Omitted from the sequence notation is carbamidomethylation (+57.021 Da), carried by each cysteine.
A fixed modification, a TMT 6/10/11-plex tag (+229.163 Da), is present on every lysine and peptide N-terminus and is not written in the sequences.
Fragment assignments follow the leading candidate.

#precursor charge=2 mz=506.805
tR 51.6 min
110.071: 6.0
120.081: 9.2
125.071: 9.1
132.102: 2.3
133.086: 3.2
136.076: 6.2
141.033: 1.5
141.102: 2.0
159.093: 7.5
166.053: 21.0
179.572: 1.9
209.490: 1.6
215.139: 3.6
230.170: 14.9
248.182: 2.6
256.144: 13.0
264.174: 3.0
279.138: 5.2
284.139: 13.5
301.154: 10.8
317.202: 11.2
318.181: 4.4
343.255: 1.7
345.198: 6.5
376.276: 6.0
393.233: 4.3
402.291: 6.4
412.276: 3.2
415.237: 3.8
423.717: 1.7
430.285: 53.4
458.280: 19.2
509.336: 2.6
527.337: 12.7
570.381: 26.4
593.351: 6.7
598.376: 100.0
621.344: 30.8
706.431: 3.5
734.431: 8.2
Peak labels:
y1	132.102
y2	318.181
y3	415.237
b1	317.202
b2	430.285
b3	527.337
b4	598.376
b2-18	412.276
a2	402.291
a4	570.381
PW-28 internal	256.144
PW internal	284.139
imm W	159.093
cleaved tag	230.170
Suggested sequence: SLPAPWL
Reliability: 99%
Chemical formula: C47[13C]4H78N9[15N]O11 | Bond coverage: 6 of 6 | Source protein: Alpha-1B-glycoprotein (A1BG, P04217) | Residues: 115-121 | Species: Homo sapiens | Measured neutral mass: 1011.595 Da | Peptide ends: one end was not made by the enzyme

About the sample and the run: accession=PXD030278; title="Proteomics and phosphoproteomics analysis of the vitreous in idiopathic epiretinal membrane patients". The sample was prepared from Homo sapiens. The protein sample was treated with trypsin for digestion. Peptides were fragmented with HCD and the spectra were recorded on Orbitrap Exploris 480.